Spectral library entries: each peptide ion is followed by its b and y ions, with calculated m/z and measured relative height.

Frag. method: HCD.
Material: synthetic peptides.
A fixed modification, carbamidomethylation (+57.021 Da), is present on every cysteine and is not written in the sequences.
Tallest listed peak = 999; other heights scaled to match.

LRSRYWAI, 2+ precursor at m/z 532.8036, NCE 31
m/z 132.10 | intensity 87 | assignment y1
m/z 203.14 | intensity 59 | assignment y2
m/z 257.17 | intensity 32 | assignment b4^2
m/z 270.19 | intensity 15 | assignment b2
m/z 338.70 | intensity 20 | assignment b5^2
m/z 431.74 | intensity 35 | assignment b6^2
m/z 467.26 | intensity 67 | assignment b7^2
m/z 476.26 | intensity 999 | assignment y7^2
m/z 513.33 | intensity 12 | assignment b4
m/z 795.41 | intensity 113 | assignment y6

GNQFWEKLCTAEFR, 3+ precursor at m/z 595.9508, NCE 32
m/z 172.07 | intensity 329 | assignment b2
m/z 175.12 | intensity 147 | assignment y1
m/z 300.13 | intensity 292 | assignment b3
m/z 312.16 | intensity 28 | assignment y5^2
m/z 322.19 | intensity 248 | assignment y2
m/z 392.18 | intensity 61 | assignment y6^2
m/z 447.20 | intensity 94 | assignment b4
m/z 451.23 | intensity 265 | assignment y3
m/z 512.77 | intensity 573 | assignment y8^2
m/z 522.27 | intensity 465 | assignment y4
m/z 577.29 | intensity 417 | assignment y9^2
m/z 623.31 | intensity 793 | assignment y5
m/z 670.33 | intensity 999 | assignment y10^2
m/z 743.86 | intensity 718 | assignment y11^2
m/z 783.35 | intensity 946 | assignment y6
m/z 807.89 | intensity 87 | assignment y12^2
m/z 896.43 | intensity 793 | assignment y7
m/z 1003.50 | intensity 20 | assignment b8
m/z 1024.52 | intensity 296 | assignment y8
m/z 1153.57 | intensity 193 | assignment y9

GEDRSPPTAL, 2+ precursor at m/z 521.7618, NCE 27
m/z 132.10 | intensity 647 | assignment y1
m/z 187.07 | intensity 121 | assignment b2
m/z 203.14 | intensity 999 | assignment y2
m/z 302.10 | intensity 24 | assignment b3
m/z 304.19 | intensity 12 | assignment y3
m/z 321.65 | intensity 353 | assignment b6^2
m/z 370.17 | intensity 274 | assignment b7^2
m/z 401.24 | intensity 160 | assignment y4
m/z 420.70 | intensity 443 | assignment b8^2
m/z 428.73 | intensity 4 | assignment y8^2
m/z 456.21 | intensity 962 | assignment b9^2
m/z 458.20 | intensity 139 | assignment b4
m/z 498.29 | intensity 232 | assignment y5
m/z 545.23 | intensity 310 | assignment b5
m/z 585.32 | intensity 38 | assignment y6
m/z 642.28 | intensity 114 | assignment b6
m/z 739.34 | intensity 29 | assignment b7
m/z 741.43 | intensity 22 | assignment y7
m/z 840.38 | intensity 999 | assignment b8
m/z 856.45 | intensity 105 | assignment y8
m/z 911.42 | intensity 814 | assignment b9

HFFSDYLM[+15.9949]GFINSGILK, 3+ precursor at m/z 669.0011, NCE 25
m/z 147.11 | intensity 224 | assignment y1
m/z 260.20 | intensity 166 | assignment y2
m/z 446.27 | intensity 108 | assignment y8^2
m/z 455.71 | intensity 234 | assignment b7^2
m/z 529.23 | intensity 411 | assignment b8^2
m/z 548.30 | intensity 296 | assignment y10^2
m/z 557.74 | intensity 260 | assignment b9^2
m/z 604.84 | intensity 153 | assignment y11^2
m/z 631.38 | intensity 535 | assignment y6
m/z 634.26 | intensity 291 | assignment b5
m/z 744.46 | intensity 704 | assignment y7
m/z 797.33 | intensity 926 | assignment b6
m/z 891.53 | intensity 200 | assignment y8
m/z 910.41 | intensity 999 | assignment b7
m/z 948.55 | intensity 985 | assignment y9
m/z 1095.59 | intensity 365 | assignment y10
m/z 1114.47 | intensity 184 | assignment b9
m/z 1261.53 | intensity 108 | assignment b10

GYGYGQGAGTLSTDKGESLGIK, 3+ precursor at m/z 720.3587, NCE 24
m/z 147.11 | intensity 16 | assignment y1
m/z 221.09 | intensity 243 | assignment b2
m/z 260.20 | intensity 6 | assignment y2
m/z 278.11 | intensity 216 | assignment b3
m/z 317.22 | intensity 12 | assignment y3
m/z 416.25 | intensity 14 | assignment y8^2
m/z 430.30 | intensity 5 | assignment y4
m/z 441.18 | intensity 58 | assignment b4
m/z 498.20 | intensity 26 | assignment b5
m/z 517.33 | intensity 13 | assignment y5
m/z 524.29 | intensity 10 | assignment y10^2
m/z 567.80 | intensity 30 | assignment y11^2
m/z 624.35 | intensity 19 | assignment y12^2
m/z 626.26 | intensity 27 | assignment b6
m/z 646.38 | intensity 3 | assignment y6
m/z 674.87 | intensity 18 | assignment y13^2
m/z 683.28 | intensity 6 | assignment b7
m/z 703.38 | intensity 145 | assignment y14^2
m/z 738.90 | intensity 98 | assignment y15^2
m/z 754.32 | intensity 9 | assignment b8
m/z 767.41 | intensity 553 | assignment y16^2
m/z 831.44 | intensity 147 | assignment y17^2
m/z 859.95 | intensity 999 | assignment y18^2
m/z 941.48 | intensity 178 | assignment y19^2
m/z 946.52 | intensity 6 | assignment y9
m/z 969.99 | intensity 591 | assignment y20^2
m/z 1025.47 | intensity 4 | assignment b11
m/z 1047.57 | intensity 8 | assignment y10
m/z 1134.60 | intensity 24 | assignment y11
m/z 1247.68 | intensity 9 | assignment y12
m/z 1348.73 | intensity 4 | assignment y13
m/z 1405.75 | intensity 6 | assignment y14
m/z 1533.81 | intensity 3 | assignment y16

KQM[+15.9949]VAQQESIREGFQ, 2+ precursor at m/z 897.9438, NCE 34
m/z 147.08 | intensity 383 | assignment y1
m/z 257.16 | intensity 254 | assignment b2
m/z 294.14 | intensity 140 | assignment y2
m/z 351.17 | intensity 52 | assignment y3
m/z 404.20 | intensity 173 | assignment b3
m/z 480.21 | intensity 43 | assignment y4
m/z 503.26 | intensity 84 | assignment b4
m/z 574.30 | intensity 88 | assignment b5
m/z 636.31 | intensity 361 | assignment y5
m/z 658.34 | intensity 45 | assignment b11^2
m/z 702.36 | intensity 73 | assignment b6
m/z 749.39 | intensity 182 | assignment y6
m/z 751.38 | intensity 41 | assignment b13^2
m/z 824.91 | intensity 113 | assignment b14^2
m/z 830.42 | intensity 55 | assignment b7
m/z 836.43 | intensity 611 | assignment y7
m/z 965.47 | intensity 557 | assignment y8
m/z 1046.49 | intensity 40 | assignment b9
m/z 1093.53 | intensity 642 | assignment y9
m/z 1221.59 | intensity 566 | assignment y10
m/z 1292.62 | intensity 999 | assignment y11
m/z 1391.69 | intensity 353 | assignment y12
m/z 1538.73 | intensity 64 | assignment y13

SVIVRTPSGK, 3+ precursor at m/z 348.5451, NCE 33
m/z 147.11 | intensity 949 | assignment y1
m/z 187.11 | intensity 570 | assignment b2
m/z 204.13 | intensity 562 | assignment y2
m/z 291.17 | intensity 218 | assignment y3
m/z 300.19 | intensity 31 | assignment b3
m/z 323.19 | intensity 74 | assignment y6^2
m/z 372.72 | intensity 564 | assignment y7^2
m/z 388.22 | intensity 289 | assignment y4
m/z 420.75 | intensity 46 | assignment b8^2
m/z 429.26 | intensity 834 | assignment y8^2
m/z 489.27 | intensity 159 | assignment y5
m/z 555.36 | intensity 30 | assignment b5
m/z 645.37 | intensity 610 | assignment y6
m/z 744.44 | intensity 999 | assignment y7
m/z 857.52 | intensity 65 | assignment y8

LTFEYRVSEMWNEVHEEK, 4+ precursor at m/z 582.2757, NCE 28
m/z 147.11 | intensity 109 | assignment y1
m/z 215.14 | intensity 362 | assignment b2
m/z 271.63 | intensity 25 | assignment y4^2
m/z 276.16 | intensity 72 | assignment y2
m/z 321.17 | intensity 30 | assignment y5^2
m/z 405.20 | intensity 43 | assignment y3
m/z 442.71 | intensity 30 | assignment y7^2
m/z 535.75 | intensity 93 | assignment y8^2
m/z 542.26 | intensity 184 | assignment y4
m/z 558.26 | intensity 30 | assignment y13^3
m/z 563.28 | intensity 44 | assignment b9^2
m/z 601.27 | intensity 71 | assignment y9^2
m/z 612.62 | intensity 114 | assignment y14^3
m/z 641.33 | intensity 157 | assignment y5
m/z 655.63 | intensity 201 | assignment y15^3
m/z 704.65 | intensity 999 | assignment y16^3
m/z 738.34 | intensity 628 | assignment y17^3
m/z 770.37 | intensity 147 | assignment y6
m/z 884.41 | intensity 273 | assignment y7
m/z 918.42 | intensity 135 | assignment y14^2
m/z 982.94 | intensity 143 | assignment y15^2
m/z 1070.49 | intensity 81 | assignment y8

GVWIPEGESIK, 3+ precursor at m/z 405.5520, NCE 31
m/z 147.11 | intensity 866 | assignment y1
m/z 157.10 | intensity 559 | assignment b2
m/z 260.20 | intensity 166 | assignment y2
m/z 343.18 | intensity 999 | assignment b3
m/z 380.20 | intensity 490 | assignment y7^2
m/z 456.26 | intensity 178 | assignment b4
m/z 476.27 | intensity 146 | assignment y4
m/z 533.29 | intensity 692 | assignment y5
m/z 553.31 | intensity 128 | assignment b5
m/z 662.34 | intensity 230 | assignment y6
m/z 759.39 | intensity 638 | assignment y7

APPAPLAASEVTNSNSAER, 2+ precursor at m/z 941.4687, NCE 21
m/z 169.10 | intensity 516 | assignment b2
m/z 175.12 | intensity 96 | assignment y1
m/z 266.15 | intensity 278 | assignment b3
m/z 304.16 | intensity 46 | assignment y2
m/z 337.19 | intensity 999 | assignment b4
m/z 375.20 | intensity 52 | assignment y3
m/z 434.24 | intensity 31 | assignment b5
m/z 462.23 | intensity 45 | assignment y4
m/z 547.32 | intensity 163 | assignment b6
m/z 576.27 | intensity 56 | assignment y5
m/z 618.36 | intensity 297 | assignment b7
m/z 663.31 | intensity 93 | assignment y6
m/z 689.40 | intensity 287 | assignment b8
m/z 773.38 | intensity 517 | assignment y15^2
m/z 776.43 | intensity 78 | assignment b9
m/z 777.35 | intensity 126 | assignment y7
m/z 857.42 | intensity 812 | assignment y17^2
m/z 878.40 | intensity 253 | assignment y8
m/z 905.47 | intensity 148 | assignment b10
m/z 905.95 | intensity 901 | assignment y18^2
m/z 977.46 | intensity 170 | assignment y9
m/z 1004.54 | intensity 156 | assignment b11
m/z 1105.59 | intensity 47 | assignment b12
m/z 1106.51 | intensity 124 | assignment y10
m/z 1193.54 | intensity 300 | assignment y11
m/z 1219.63 | intensity 46 | assignment b13
m/z 1264.58 | intensity 292 | assignment y12
m/z 1335.61 | intensity 125 | assignment y13
m/z 1420.71 | intensity 34 | assignment b15
m/z 1545.75 | intensity 811 | assignment y15
m/z 1616.79 | intensity 50 | assignment y16
m/z 1707.82 | intensity 35 | assignment b18
m/z 1713.84 | intensity 442 | assignment y17

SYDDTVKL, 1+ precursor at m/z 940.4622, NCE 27
m/z 251.10 | intensity 181 | assignment b2
m/z 260.20 | intensity 999 | assignment y2
m/z 359.27 | intensity 225 | assignment y3
m/z 366.13 | intensity 152 | assignment b3
m/z 460.31 | intensity 215 | assignment y4
m/z 481.16 | intensity 230 | assignment b4
m/z 575.34 | intensity 206 | assignment y5
m/z 582.20 | intensity 975 | assignment b5
m/z 681.27 | intensity 314 | assignment b6
m/z 690.37 | intensity 125 | assignment y6

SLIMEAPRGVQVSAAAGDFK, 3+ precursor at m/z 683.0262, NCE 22
m/z 147.11 | intensity 9 | assignment y1
m/z 201.12 | intensity 426 | assignment b2
m/z 294.18 | intensity 58 | assignment y2
m/z 314.21 | intensity 402 | assignment b3
m/z 383.69 | intensity 8 | assignment y8^2
m/z 433.22 | intensity 8 | assignment y9^2
m/z 445.25 | intensity 67 | assignment b4
m/z 466.23 | intensity 31 | assignment y4
m/z 478.26 | intensity 5 | assignment b9^2
m/z 497.25 | intensity 12 | assignment y10^2
m/z 527.79 | intensity 14 | assignment b10^2
m/z 537.27 | intensity 38 | assignment y5
m/z 574.29 | intensity 61 | assignment b5
m/z 575.30 | intensity 15 | assignment y12^2
m/z 591.82 | intensity 56 | assignment b11^2
m/z 608.30 | intensity 72 | assignment y6
m/z 641.35 | intensity 53 | assignment b12^2
m/z 645.33 | intensity 59 | assignment b6
m/z 653.35 | intensity 9 | assignment y13^2
m/z 679.34 | intensity 73 | assignment y7
m/z 684.87 | intensity 20 | assignment b13^2
m/z 701.88 | intensity 326 | assignment y14^2
m/z 720.39 | intensity 9 | assignment b14^2
m/z 737.39 | intensity 400 | assignment y15^2
m/z 742.38 | intensity 7 | assignment b7
m/z 755.91 | intensity 13 | assignment b15^2
m/z 766.37 | intensity 101 | assignment y8
m/z 791.42 | intensity 9 | assignment b16^2
m/z 801.92 | intensity 679 | assignment y16^2
m/z 865.44 | intensity 50 | assignment y9
m/z 867.44 | intensity 999 | assignment y17^2
m/z 923.98 | intensity 428 | assignment y18^2
m/z 993.50 | intensity 19 | assignment y10
m/z 1054.57 | intensity 17 | assignment b10
m/z 1182.63 | intensity 13 | assignment b11